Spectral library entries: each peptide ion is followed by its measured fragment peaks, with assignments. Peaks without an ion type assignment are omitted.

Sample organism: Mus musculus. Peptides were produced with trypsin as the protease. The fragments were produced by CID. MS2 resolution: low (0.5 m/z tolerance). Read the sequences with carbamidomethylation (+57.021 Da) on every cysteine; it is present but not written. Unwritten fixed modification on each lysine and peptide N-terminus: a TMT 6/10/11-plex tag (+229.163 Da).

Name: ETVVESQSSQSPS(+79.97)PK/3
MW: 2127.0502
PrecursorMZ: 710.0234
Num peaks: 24
320.2 4 y4-H3PO4^2
369.2 38 y4^2
376.1 5 y1
412.7 8 y5^2
473.4 22 y2
545.2 12 b8^2
559.1 4 b3
563.7 7 y8^2
579.8 19 b9-H2O^2
658.2 6 b4
671.2 9 y10^2
687.6 45 b11-H2O^2
696.3 100 b11^2
737.2 45 y4
738.3 10 y4+i
787.2 7 b5
824.2 11 y5
1002.3 8 b7
1003.3 5 b7+i
1089.4 5 b8
1176.3 5 b9
1304.4 5 b10
1391.5 17 b11
1392.5 7 b11+i
Estimated probability: 99%